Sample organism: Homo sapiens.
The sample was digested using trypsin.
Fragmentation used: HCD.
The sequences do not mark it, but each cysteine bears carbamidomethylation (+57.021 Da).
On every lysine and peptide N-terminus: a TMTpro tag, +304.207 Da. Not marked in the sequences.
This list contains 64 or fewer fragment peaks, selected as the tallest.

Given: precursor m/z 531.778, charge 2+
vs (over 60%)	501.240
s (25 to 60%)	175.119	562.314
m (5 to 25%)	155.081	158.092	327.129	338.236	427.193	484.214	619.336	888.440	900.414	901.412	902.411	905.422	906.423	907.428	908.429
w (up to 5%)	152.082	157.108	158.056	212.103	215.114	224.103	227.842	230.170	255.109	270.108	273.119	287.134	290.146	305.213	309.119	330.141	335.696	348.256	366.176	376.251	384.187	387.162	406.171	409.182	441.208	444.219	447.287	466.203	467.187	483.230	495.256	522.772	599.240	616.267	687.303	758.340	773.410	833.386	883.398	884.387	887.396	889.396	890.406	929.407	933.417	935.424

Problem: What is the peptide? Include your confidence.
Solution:
1) AADGPGDR (0.99)

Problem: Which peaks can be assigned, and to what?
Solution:
ion	m/z
int(GP)	155.081
y1-H2O	157.108
y1-NH3	158.092
y1	175.119
int(GPG)	212.103
int(DGP)	270.108
y2-NH3	273.119
y2	290.146
tag ion	305.213
int(DGPG)	327.129
y3-NH3	330.141
a1	348.256
b1	376.251
y4-NH3	427.193
y4	444.219
b2	447.287
y5-H2O	483.230
y5-NH3	484.214
y5	501.240
p-H2O²⁺	522.772
b3	562.314
y6-NH3	599.240
y6	616.267
b4	619.336
y7	687.303
b6	773.410
b7	888.440

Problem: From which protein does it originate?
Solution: Gephyrin (GPHN, Q9NQX3), residues 380 to 387.

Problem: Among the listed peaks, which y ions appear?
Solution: y1, y2, y4, y5, y6 and y7.